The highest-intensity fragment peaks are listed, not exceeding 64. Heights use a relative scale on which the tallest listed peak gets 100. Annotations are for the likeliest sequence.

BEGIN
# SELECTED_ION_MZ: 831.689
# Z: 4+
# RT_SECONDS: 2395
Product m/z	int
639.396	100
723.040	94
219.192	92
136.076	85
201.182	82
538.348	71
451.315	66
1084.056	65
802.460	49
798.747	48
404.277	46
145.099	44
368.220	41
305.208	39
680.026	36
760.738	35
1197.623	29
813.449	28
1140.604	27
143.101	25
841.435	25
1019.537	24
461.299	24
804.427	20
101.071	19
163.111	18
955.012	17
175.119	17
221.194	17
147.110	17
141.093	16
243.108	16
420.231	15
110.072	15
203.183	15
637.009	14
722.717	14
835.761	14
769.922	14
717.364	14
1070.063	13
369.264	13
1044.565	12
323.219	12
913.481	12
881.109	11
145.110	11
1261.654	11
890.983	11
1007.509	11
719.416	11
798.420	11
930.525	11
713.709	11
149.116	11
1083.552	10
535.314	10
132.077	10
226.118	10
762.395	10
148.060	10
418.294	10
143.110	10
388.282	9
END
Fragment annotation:
  639.396 y(3)
  723.040 b(13)^3
  136.076 Y immonium
  538.348 y(2)
  451.315 y(1)
  1084.056 b(13)^2
  802.460 y(4)
  798.747 b(15)^3
  680.026 b(12)^3
  760.738 b(14)^3
  1197.623 b(15)^2
  1140.604 b(14)^2
  841.435 b(16)^3
  1019.537 b(12)^2
  101.071 Q immonium
  955.012 b(11)^2
  243.108 internal-NQ
  637.009 b(11)^3
  769.922 b(8)^2
  369.264 b(1)^2
  1044.565 y(6)
  913.481 y(5)-17
  1261.654 b(16)^2
  890.983 b(10)^2
  930.525 y(5)
Ranking:
1. [+304.2054]-K[+304.2054]NAESERDELQEELNQYTSK[+304.2054] 99%
Theoretical neutral mass: 3322.7409 Da; Explained intensity: 53%; Bonds covered: 12 of 19; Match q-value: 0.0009; Source protein: Putative myosin heavy chain, non-muscle-like (C7M84_023302, A0A3R7MQU7); Position in protein: 1233-1252; Taxon: Penaeus vannamei; Neutral mass: 3322.727 Da; Stretches of unproven order: N2-D8, E9-L10

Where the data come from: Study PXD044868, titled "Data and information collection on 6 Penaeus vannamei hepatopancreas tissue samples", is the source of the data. Sample species: Penaeus vannamei. Recorded for this sample: material: hepatopancreas; treatment: white spot syndrome virus infection; time: 12 h post infection. Digestion was done with trypsin. Instrument of acquisition: Q Exactive HF.